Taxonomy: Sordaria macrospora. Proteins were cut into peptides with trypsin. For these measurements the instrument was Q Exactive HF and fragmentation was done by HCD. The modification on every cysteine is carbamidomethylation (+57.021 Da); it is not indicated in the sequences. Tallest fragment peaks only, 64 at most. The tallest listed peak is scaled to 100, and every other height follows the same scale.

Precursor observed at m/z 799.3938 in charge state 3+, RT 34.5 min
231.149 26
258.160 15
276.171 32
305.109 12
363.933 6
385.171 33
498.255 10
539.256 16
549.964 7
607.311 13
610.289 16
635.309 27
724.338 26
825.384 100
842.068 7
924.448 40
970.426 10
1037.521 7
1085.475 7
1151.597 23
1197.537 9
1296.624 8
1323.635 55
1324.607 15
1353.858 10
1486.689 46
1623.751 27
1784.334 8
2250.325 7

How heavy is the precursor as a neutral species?
2395.160 Da, which is the difference m/z − 1.00728 multiplied by 3.

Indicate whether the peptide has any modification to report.
No, none.

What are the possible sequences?
1. KFPGTEIHYGDNLVTNASYNR (near certain)

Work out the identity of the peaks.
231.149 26 unassigned
258.160 15 b2-H2O
276.171 32 b2
305.109 12 unassigned
363.933 6 unassigned
385.171 33 int. PGTE
498.255 10 int. PGTEI
539.256 16 y4
549.964 7 unassigned
607.311 13 unassigned
610.289 16 y5
635.309 27 int. PGTEIH
724.338 26 y6
825.384 100 y7
842.068 7 unassigned
924.448 40 y8
970.426 10 unassigned
1037.521 7 unassigned
1085.475 7 unassigned
1151.597 23 unassigned
1197.537 9 unassigned
1296.624 8 unassigned
1323.635 55 y12
1324.607 15 unassigned
1353.858 10 unassigned
1486.689 46 y13
1623.751 27 y14
1784.334 8 unassigned
2250.325 7 unassigned

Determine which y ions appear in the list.
y4, y5, y6, y7, y8, y12, y13 and y14.